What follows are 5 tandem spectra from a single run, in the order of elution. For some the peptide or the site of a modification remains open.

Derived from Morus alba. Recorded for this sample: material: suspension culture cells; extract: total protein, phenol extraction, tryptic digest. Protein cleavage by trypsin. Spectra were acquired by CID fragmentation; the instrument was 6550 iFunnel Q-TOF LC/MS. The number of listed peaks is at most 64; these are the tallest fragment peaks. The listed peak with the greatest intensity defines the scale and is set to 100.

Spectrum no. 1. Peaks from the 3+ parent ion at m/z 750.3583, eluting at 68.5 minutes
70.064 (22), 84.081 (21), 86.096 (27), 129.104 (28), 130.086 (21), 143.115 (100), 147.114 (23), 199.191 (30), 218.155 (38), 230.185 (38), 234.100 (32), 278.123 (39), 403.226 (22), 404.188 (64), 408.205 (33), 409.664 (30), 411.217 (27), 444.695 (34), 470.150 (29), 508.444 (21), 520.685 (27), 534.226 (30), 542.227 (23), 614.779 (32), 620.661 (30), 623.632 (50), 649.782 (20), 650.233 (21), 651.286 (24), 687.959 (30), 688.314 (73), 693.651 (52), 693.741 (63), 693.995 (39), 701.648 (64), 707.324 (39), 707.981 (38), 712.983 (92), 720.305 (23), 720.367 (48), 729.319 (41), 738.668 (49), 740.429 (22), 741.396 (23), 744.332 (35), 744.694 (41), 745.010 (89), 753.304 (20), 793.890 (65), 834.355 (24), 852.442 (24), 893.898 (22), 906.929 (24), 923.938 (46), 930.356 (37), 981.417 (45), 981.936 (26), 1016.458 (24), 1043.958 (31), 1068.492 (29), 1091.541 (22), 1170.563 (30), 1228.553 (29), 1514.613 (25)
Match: LGEHNIDVLEGNEQFINAAK + a potassium ion in place of a proton (+37.956 Da) (site open) (40%)
Peaks accounted for:
ion	m/z
y(18)+++	693.651
b(16)++	923.938
p-NH3+++	744.694
b(5)-NH3	534.226
y(19)++	1068.492
y(1)-H2O	129.104
L/I immonium	86.096
b(18)++	1016.458
y(16)++	906.929
y(1)	147.114
y(10)	1091.541
y(4)	403.226
K-NH3 immonium	84.081
y(1)-NH3	130.086

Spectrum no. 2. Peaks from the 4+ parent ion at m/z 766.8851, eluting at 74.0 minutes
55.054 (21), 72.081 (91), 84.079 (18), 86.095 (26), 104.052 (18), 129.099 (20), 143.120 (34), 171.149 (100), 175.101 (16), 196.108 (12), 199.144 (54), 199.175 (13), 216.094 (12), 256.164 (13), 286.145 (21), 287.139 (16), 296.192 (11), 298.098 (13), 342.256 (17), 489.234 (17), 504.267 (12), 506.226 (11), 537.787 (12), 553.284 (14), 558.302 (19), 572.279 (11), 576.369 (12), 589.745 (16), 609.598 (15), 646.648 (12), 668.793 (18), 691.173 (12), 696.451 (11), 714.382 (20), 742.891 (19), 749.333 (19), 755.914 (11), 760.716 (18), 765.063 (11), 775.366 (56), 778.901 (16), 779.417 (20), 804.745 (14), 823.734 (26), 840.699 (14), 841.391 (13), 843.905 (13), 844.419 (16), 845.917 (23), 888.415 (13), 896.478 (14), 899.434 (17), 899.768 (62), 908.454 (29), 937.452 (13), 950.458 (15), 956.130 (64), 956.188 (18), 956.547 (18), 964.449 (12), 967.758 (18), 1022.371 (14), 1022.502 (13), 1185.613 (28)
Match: VVGIDLGTTNSAVGAMEGGKPTIVTNAEGQR and a sodium ion in place of a proton (+21.982 Da), position not fixed by the fragments (40%)
Peaks accounted for:
ion	m/z
a(2)	171.149
V immonium	72.081
y(29)+++	956.130
y(7)	775.366
b(2)	199.144
y(18)++	908.454
y(11)	1185.613
L/I immonium	86.095
y(2)-NH3	286.145
y(14)++	714.382
M immonium	104.052
y(4)	489.234
y(27)+++	899.434
y(15)++	778.901
y(16)++	844.419
b(3)	256.164

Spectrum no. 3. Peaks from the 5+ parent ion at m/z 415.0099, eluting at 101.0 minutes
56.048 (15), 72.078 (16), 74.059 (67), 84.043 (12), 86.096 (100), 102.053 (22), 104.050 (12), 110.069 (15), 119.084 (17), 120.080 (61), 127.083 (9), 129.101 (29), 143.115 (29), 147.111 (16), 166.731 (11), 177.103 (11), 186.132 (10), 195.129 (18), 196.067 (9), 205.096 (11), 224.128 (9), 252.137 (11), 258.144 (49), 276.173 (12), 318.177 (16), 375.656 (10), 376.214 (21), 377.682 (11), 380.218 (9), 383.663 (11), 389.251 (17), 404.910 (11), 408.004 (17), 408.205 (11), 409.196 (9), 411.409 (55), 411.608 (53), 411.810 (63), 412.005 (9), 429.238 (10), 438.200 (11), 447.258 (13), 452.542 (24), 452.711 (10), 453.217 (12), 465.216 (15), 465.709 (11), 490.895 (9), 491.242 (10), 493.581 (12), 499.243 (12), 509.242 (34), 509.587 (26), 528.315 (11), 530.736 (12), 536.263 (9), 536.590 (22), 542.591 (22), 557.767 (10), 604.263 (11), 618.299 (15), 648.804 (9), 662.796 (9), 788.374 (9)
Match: unidentified

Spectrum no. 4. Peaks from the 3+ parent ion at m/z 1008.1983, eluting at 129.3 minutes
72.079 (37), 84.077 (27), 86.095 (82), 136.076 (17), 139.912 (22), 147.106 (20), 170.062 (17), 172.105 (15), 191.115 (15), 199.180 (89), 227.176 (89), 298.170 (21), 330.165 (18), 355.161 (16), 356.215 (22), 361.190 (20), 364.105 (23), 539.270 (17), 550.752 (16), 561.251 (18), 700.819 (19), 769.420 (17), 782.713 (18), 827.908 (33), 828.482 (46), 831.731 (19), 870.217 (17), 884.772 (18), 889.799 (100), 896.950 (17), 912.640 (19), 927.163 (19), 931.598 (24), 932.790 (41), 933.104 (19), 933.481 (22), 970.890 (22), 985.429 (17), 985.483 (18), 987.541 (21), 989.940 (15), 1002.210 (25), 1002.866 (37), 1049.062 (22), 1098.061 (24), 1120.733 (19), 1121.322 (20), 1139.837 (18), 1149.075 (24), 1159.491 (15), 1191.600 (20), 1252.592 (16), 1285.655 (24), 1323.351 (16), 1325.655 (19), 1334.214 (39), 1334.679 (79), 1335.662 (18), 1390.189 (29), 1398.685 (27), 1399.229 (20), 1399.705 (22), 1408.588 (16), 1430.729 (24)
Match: no reliable match

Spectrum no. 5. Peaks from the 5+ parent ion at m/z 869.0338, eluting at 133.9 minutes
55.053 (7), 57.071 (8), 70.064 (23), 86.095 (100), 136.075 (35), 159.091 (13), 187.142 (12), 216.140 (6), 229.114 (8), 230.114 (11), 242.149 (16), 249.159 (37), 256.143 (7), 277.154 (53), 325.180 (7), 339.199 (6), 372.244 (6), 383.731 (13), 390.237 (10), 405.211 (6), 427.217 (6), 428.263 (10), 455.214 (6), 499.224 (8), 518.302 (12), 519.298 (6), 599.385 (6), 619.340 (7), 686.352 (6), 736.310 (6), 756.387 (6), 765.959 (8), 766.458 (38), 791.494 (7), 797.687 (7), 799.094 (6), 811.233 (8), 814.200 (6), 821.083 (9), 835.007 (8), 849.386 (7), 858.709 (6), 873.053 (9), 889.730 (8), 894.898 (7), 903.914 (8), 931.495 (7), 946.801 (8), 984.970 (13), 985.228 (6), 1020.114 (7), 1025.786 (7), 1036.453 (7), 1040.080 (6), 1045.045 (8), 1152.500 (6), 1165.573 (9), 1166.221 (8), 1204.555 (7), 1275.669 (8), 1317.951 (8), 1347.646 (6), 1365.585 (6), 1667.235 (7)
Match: LYIQTLDPADEDKFDFDILDTTTIWPEDLIPLQPVGR, carrying a potassium ion in place of a proton (+37.956 Da) at an undetermined site (40%)
Peaks accounted for:
ion	m/z
L/I immonium	86.095
b(2)	277.154
y(7)	766.458
a(2)	249.159
Y immonium	136.075
P immonium	70.064
int(IQ)	242.149
W immonium	159.091
y(7)++	383.731
b(4)	518.302
int(QT)	230.114
y(4)	428.263
b(3)	390.237
y(30)+++	1165.573
y(34)+++	1317.951
b(5)	619.340
y(12)++	686.352
int(TLDP)	427.217
int(YIQ)	405.211
int(PLQ)	339.199